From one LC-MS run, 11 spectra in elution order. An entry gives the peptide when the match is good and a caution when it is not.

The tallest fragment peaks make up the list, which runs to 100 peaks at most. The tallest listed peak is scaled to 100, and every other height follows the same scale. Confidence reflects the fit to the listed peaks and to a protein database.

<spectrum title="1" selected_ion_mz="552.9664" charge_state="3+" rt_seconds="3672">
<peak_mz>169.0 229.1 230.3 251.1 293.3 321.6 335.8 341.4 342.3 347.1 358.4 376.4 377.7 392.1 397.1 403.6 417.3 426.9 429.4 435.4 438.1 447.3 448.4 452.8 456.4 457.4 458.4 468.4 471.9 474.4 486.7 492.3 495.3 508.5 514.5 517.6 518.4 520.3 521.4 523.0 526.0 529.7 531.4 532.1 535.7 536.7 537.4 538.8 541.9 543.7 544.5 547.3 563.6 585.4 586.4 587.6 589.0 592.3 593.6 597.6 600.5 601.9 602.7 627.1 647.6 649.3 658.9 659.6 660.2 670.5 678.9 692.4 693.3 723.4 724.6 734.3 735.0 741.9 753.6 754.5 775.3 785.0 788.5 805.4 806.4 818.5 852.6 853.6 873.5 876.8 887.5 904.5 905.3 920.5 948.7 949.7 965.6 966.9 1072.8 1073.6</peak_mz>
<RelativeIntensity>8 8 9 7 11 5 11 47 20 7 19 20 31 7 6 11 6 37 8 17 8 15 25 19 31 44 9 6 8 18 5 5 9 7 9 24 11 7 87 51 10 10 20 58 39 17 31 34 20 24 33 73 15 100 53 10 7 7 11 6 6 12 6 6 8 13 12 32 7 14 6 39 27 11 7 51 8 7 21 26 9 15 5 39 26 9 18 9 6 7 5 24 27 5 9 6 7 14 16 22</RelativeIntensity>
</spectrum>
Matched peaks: none
Match: unknown

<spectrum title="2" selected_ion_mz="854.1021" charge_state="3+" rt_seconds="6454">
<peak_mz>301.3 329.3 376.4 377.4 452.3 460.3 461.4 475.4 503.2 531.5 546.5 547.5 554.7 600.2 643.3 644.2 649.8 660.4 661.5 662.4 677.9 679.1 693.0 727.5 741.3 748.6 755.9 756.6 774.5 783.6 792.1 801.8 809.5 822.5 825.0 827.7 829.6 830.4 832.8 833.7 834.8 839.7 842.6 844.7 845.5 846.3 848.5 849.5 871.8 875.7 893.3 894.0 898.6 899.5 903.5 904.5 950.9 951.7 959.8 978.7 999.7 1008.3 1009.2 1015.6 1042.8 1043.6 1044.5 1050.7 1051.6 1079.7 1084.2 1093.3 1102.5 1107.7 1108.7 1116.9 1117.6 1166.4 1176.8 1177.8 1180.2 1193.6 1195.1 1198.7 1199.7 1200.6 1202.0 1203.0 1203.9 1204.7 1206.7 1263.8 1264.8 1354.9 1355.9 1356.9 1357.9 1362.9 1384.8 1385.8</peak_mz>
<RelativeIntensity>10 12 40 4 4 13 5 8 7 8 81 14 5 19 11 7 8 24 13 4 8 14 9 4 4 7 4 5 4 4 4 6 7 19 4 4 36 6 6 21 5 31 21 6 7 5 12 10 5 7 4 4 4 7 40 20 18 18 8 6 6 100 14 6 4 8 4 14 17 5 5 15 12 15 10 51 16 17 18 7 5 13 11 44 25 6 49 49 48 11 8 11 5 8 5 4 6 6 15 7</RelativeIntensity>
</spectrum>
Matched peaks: none
Match: none found

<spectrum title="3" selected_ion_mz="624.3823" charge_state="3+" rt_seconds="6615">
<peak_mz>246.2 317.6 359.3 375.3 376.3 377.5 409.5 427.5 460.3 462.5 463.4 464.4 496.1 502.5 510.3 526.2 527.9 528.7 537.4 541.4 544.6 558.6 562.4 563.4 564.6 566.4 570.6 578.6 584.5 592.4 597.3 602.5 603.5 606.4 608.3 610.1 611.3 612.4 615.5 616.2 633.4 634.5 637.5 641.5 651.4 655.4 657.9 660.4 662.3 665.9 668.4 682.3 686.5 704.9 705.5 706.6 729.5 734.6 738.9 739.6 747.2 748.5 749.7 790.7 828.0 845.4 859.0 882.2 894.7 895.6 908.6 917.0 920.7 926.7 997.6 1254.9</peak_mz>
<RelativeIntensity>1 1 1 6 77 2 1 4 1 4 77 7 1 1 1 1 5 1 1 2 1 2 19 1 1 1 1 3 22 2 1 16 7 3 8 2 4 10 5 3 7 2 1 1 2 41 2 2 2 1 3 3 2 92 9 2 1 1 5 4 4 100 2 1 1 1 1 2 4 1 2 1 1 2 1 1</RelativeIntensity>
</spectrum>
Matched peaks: b13++ at 748.5 | b12++ at 704.9 | y1+ at 376.3 | y2+ at 463.4 | b11++ at 655.4 | b9++ at 584.5 | y3+ at 562.4 | b4+ at 602.5 | y4+ at 633.4 | y2+ isotope at 464.4 | b4+ isotope at 603.5 | b8++ at 527.9 | y4-H2O+ at 615.5 | b13-H2O++ at 739.6 | y1+ isotope at 377.5 | b7-H2O+ at 908.6 | y4+ isotope at 634.5 | y3+ isotope at 563.4
Match: (+229.16)-TSALPINQIAAVSK(+229.16)
Match confidence: 99%
PTMs: a TMT 6/10/11-plex tag on the N-terminus and a TMT 6/10/11-plex tag on K14 | Molecular formula: C78[13C]8H149N19[15N]2O24 | Precursor mass error: -2.3 ppm | Order not shown by the fragments: T1-L4, P5-Q8

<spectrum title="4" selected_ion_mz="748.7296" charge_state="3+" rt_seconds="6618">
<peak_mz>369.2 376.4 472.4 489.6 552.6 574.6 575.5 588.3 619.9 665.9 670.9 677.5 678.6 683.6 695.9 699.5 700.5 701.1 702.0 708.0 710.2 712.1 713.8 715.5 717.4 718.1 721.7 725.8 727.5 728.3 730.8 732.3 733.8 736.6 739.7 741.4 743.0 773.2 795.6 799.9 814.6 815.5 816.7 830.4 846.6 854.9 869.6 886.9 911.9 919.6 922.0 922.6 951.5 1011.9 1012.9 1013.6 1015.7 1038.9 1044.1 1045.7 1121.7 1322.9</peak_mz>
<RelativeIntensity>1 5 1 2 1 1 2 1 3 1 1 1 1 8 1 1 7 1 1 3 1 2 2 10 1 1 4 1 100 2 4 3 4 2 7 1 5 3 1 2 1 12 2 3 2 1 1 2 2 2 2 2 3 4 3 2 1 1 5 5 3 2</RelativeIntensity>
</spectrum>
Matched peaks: b5+ at 815.5 | y10++ at 715.5 | b4-NH3+ at 683.6 | b4+ at 700.5 | y1+ at 376.4 | prec-H2O+++ at 743.0 | y4+ at 730.8 | y12++ at 830.4 | y14++ at 951.5 | y11++ at 773.2 | b5+ isotope at 816.7 | y2+ at 489.6
Match: (+229.16)-LELDDVTSNM(+15.99)EQIIK(+229.16) with a sodium ion in place of a proton (+21.982 Da) (unlocalised)
Match confidence: 90%

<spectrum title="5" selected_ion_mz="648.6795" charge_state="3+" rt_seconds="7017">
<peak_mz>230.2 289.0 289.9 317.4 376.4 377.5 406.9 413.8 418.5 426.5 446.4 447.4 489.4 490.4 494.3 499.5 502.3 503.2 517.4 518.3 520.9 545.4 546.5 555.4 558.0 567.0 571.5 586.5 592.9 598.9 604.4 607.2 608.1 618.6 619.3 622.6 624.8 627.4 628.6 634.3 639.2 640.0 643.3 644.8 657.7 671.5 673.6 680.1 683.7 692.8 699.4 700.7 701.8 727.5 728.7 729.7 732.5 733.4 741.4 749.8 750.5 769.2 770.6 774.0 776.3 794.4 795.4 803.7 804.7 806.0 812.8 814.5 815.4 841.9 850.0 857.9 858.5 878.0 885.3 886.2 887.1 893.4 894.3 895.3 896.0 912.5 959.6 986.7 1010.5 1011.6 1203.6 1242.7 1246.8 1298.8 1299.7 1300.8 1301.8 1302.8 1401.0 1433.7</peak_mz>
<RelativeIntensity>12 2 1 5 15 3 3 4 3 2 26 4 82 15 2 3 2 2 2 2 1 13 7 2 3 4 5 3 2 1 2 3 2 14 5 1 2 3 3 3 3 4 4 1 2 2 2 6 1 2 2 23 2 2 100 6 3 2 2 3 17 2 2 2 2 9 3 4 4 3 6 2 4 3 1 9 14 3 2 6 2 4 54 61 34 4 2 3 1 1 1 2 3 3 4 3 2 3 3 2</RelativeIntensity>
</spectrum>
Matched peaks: none
Match: unidentified

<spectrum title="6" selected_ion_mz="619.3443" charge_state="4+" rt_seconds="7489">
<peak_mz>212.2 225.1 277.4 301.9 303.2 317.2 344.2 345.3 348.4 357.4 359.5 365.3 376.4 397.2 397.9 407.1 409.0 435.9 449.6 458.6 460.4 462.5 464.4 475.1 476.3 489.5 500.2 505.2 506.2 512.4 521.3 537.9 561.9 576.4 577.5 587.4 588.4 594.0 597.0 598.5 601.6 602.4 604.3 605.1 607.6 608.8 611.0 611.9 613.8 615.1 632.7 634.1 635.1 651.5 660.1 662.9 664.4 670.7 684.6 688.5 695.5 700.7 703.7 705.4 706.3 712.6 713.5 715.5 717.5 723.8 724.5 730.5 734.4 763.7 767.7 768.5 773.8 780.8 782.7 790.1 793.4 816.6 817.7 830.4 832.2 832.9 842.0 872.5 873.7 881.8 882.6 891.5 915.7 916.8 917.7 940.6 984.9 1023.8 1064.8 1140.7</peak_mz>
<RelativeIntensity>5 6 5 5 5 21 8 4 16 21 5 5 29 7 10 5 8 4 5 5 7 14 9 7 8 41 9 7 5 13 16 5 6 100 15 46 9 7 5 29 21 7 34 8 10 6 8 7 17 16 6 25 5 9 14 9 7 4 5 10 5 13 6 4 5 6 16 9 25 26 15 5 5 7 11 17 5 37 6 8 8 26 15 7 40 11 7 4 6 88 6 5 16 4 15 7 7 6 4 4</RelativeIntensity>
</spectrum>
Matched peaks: y3+ at 576.4 | b13++ at 881.8 | b3+ at 587.4 | y2+ at 489.5 | b12++ at 832.2 | y11++ at 780.8 | y1+ at 376.4 | b5+ at 816.6 | a1+ at 317.2 | y4++ at 357.4 | y4+ at 713.5 | b6+ at 915.7 | prec-H2O++++ at 615.1 | y3+ isotope at 577.5 | b5+ isotope at 817.7 | y9++ at 660.1 | b4+ at 688.5 | b3+ isotope at 588.4 | b5++ at 409.0 | y6+ at 940.6 | b6+ isotope at 916.8
Match: (+229.16)-DLETQVIQLNEQVHSLK(+229.16) and a sodium ion in place of a proton (+21.982 Da), position not fixed by the fragments
Match confidence: 90%

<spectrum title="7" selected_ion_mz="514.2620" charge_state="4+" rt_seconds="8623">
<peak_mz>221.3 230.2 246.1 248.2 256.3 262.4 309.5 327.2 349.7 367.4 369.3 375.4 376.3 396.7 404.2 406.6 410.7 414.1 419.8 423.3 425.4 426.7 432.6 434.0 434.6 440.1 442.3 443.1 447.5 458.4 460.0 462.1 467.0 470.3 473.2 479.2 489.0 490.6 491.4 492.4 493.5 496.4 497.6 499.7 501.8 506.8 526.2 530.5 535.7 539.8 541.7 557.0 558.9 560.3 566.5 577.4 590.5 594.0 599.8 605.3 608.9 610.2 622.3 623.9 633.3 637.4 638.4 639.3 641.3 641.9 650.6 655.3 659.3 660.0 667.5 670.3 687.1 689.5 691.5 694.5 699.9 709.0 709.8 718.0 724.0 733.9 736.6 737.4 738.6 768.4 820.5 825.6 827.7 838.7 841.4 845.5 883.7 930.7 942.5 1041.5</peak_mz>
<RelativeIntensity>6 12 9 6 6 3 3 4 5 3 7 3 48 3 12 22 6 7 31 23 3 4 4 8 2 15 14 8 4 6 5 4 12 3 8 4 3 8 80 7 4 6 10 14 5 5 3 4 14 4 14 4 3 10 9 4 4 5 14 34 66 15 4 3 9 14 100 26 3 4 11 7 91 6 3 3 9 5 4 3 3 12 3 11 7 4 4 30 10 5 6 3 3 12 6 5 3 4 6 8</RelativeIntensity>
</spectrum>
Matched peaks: b4+ at 638.4 | y10++ at 659.3 | y2+ or b3+ at 491.4 | y9++ at 608.9 | y1+ at 376.3 | b9++ at 605.3 | b6++ at 419.8 | b5+ at 737.4 | b4+ isotope at 639.3 | y6++ at 423.3 | y9-H2O++ at 599.8 | y8++ at 535.7 | y7++ at 499.7 | y11++ at 709.0 | b5+ isotope at 738.6 | y2++ or b3++ at 246.1 | b6-H2O+ at 820.5 | y6+ at 845.5
Match: (+229.16)-GFGFVTFADPASVDK(+229.16) plus a calcium ion in place of two protons (+37.947 Da), site not determined
Match confidence: 90%

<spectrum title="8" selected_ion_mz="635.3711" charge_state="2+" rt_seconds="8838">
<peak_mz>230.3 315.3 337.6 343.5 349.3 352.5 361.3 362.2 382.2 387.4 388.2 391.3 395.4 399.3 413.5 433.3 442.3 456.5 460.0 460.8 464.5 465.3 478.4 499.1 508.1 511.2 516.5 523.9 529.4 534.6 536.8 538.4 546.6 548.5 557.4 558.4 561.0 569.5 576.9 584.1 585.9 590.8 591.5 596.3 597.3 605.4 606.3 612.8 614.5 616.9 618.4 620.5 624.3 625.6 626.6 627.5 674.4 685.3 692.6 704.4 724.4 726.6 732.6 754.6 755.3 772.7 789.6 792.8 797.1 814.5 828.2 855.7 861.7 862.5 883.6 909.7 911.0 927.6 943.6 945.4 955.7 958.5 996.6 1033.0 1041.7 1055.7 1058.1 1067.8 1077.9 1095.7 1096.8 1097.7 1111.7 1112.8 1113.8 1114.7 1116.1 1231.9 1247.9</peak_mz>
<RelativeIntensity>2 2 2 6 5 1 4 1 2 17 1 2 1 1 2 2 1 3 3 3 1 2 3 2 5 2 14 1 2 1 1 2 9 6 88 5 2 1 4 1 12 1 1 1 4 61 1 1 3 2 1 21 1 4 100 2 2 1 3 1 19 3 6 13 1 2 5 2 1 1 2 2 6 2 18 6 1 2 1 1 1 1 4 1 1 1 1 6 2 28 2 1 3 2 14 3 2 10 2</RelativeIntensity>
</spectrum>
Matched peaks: prec-H2O++ at 626.6 | b7+ at 1095.7 | b5+ at 883.6 | y3+ at 387.4 | y4+ at 516.5 | b4+ at 754.6 | y7-H2O+ at 909.7 | b1+ at 343.5 | a7+ at 1067.8 | b6+ at 996.6 | b2+ at 456.5 | a4+ at 726.6 | b7+ isotope at 1096.8 | y3+ isotope at 388.2
Match: (+229.16)-LLFEELVR, carrying a sodium ion in place of a proton (+21.982 Da) at an undetermined site
Match confidence: 90%

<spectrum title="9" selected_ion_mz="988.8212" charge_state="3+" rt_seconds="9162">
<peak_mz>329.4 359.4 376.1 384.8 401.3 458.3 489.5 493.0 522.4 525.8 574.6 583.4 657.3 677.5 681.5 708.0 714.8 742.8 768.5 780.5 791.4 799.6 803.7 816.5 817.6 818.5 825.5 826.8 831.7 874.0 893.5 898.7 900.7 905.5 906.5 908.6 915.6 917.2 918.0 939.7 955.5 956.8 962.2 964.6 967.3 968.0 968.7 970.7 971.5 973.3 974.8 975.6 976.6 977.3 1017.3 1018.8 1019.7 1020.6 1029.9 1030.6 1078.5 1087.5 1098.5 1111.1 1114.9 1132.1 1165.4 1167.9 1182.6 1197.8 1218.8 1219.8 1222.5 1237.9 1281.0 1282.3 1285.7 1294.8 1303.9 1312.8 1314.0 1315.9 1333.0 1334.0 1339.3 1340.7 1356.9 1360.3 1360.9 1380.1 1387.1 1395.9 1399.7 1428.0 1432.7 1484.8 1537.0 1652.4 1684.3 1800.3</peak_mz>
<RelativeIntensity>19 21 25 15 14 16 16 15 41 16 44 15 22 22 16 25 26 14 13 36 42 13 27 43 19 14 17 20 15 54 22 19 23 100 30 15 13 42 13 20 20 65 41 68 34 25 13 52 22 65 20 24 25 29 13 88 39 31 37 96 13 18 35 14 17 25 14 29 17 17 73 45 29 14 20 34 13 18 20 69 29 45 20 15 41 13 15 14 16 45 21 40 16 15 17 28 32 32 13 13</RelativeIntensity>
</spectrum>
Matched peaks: y7+ at 905.5 | y8+ at 1018.8 | y10+ at 1218.8 | b9+ at 1312.8 | b15-H2O++ at 964.6 | y10+ isotope at 1219.8 | b12++ at 816.5 | y6+ at 791.4 | b14++ at 917.2 | y8+ isotope at 1019.7 | b16++ at 1029.9 | y18++ at 1098.5 | b20++ at 1282.3 | y13+ at 1537.0 | y7+ isotope at 906.5 | b9+ isotope at 1314.0 | b11+ at 1484.8 | y5+ at 677.5 | y14++ at 826.8 | b6++ at 458.3 | b4+ at 681.5 | b8++ at 583.4 | b5++ at 384.8 | y3+ at 401.3 | b11++ at 742.8 | b5+ at 768.5 | b6+ at 915.6
Match: (+229.16)-SHQVSFSYFN(+0.98)GFNSLLNNM(+15.99)ELIR via the M+1 peak
Match confidence: 90%
PTMs: a TMT 6/10/11-plex tag on the N-terminus, deamidation on N10 and oxidation on M19 | Molecular formula: C130[13C]4H200N33[15N]O40S | Order not shown by the fragments: S1-V4, S7-Y8, M19-E20, L21-R23

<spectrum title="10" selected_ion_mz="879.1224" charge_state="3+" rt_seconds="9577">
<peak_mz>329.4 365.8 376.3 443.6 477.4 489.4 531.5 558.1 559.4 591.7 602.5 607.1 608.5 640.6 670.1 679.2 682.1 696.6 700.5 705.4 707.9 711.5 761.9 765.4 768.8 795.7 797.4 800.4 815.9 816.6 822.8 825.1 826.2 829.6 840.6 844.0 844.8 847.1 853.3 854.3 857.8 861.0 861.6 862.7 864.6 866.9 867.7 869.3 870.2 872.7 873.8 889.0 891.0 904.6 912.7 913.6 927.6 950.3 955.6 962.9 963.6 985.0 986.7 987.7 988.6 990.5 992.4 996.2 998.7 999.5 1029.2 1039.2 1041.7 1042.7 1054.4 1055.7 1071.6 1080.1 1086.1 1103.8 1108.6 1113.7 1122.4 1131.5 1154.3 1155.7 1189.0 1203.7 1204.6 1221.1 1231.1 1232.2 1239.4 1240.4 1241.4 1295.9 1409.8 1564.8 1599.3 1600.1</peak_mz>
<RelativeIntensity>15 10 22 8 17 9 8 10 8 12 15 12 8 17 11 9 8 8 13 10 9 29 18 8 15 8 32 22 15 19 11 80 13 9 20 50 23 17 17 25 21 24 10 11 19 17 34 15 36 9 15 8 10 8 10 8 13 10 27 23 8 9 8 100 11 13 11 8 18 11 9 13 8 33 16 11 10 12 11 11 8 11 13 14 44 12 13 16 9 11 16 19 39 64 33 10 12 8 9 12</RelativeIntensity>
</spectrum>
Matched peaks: y6+ at 987.7 | b13++ at 825.1 | y18++ at 1154.3 | b7+ at 1042.7 | y12++ at 797.4 | y4+ at 711.5 | y1+ at 376.3 | b5+ at 800.4 | y5+ at 840.6 | y11++ at 761.9 | b16++ at 998.7 | y3+ at 640.6 | y2+ at 477.4 | b1+ at 329.4 | y16++ at 1039.2 | y10+ at 1409.8 | b17++ at 1080.1 | b8+ at 1113.7 | y6+ isotope at 988.6 | y17++ at 1103.8 | y10++ at 705.4 | y10-H2O++ at 696.6 | b3+ at 559.4
Match: (+229.16)-VTEQLIEAINNGDFEAYTK(+229.16) with a sodium ion in place of a proton (+21.982 Da) (unlocalised)
Match confidence: 90%

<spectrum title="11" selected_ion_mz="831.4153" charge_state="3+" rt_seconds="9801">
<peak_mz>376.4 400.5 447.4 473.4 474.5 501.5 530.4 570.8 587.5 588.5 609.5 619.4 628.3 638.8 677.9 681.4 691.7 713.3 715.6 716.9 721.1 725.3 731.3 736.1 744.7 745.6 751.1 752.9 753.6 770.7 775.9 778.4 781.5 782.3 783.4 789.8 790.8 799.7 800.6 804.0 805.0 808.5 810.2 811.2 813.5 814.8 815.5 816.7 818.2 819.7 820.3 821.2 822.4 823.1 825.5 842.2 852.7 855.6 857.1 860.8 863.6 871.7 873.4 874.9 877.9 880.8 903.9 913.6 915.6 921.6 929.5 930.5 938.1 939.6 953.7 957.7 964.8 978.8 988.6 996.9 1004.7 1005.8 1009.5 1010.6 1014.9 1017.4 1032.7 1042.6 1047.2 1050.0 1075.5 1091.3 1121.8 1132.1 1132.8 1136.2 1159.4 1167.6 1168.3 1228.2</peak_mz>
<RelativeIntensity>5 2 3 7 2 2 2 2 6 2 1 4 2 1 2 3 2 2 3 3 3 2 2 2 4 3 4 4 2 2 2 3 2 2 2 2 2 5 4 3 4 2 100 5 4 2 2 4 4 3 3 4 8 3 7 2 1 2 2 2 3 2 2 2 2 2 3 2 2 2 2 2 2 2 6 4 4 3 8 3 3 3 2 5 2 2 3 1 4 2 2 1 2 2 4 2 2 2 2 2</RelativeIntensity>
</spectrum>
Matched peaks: y11++ at 810.2 | y3+ at 587.5 | y1+ at 376.4 | y15++ at 1047.2 | y7+ at 1121.8 | b6-H2O+ at 855.6 | y3+ isotope at 588.5
Match: (+229.16)-GITWGEDTLM(+15.99)EYLENPK(+229.16) and a sodium ion in place of a proton (+21.982 Da), position not fixed by the fragments
Match confidence: 90%

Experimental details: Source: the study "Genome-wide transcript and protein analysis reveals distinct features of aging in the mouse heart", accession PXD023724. Species sampled: Mus musculus. Cross-sectional aging study of hearts from genetically diverse Diversity Outbred mice at 6, 12 and 18 months of age, combining transcriptome and TMT proteome data to find age-related changes and genetic loci modulating them. Ten mice of mixed age and sex were labelled per TMT 10-plex batch, and each batch was fractionated. Protein cleavage by trypsin. Instrument: Orbitrap Fusion; fragmentation: CID. Fragment tolerance: 0.5 m/z.